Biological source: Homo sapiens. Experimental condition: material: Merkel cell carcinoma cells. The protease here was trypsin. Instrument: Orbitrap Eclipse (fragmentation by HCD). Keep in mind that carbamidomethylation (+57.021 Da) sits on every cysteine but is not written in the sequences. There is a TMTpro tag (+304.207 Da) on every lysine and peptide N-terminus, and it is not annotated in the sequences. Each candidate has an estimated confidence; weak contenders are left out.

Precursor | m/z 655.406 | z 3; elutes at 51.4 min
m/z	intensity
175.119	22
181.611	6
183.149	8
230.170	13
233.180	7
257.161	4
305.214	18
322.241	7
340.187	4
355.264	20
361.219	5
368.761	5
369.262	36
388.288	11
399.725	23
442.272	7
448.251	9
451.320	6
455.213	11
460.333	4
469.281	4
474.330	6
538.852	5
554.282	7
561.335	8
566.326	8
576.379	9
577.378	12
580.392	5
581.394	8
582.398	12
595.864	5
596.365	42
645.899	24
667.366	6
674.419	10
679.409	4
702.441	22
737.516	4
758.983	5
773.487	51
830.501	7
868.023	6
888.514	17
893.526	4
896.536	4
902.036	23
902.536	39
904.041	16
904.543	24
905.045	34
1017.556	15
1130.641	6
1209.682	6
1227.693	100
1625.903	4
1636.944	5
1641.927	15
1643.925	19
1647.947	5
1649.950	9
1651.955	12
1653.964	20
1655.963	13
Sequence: KPIEDVLLSSVR 0.99
Modified residues: only the fixed ones; Calculated mass: 1963.1963 Da; Source protein: Phosducin-like protein 3 (PDCL3, Q9H2J4); Location: 214-225; Taxon: Homo sapiens; Order not fixed by the main ion series: S10-V11
Peaks accounted for:
  175.12 y1
  257.16 y2-NH3
  305.21 whole tag
  340.19 int(PIE)
  361.22 y3
  369.26 b1(2+)
  448.25 y4
  455.21 int(PIED)
  474.33 b3(2+)
  538.85 b4(2+)
  554.28 int(PIEDV)
  561.34 y5
  596.37 b5(2+)
  645.90 b6(2+)
  667.37 int(PIEDVL)
  674.42 y6
  702.44 b7(2+)
  737.52 b1
  758.98 b8(2+)
  773.49 y7
  888.51 y8
  1017.56 y9
  1130.64 y10
  1209.68 y11-H2O
  1227.69 y11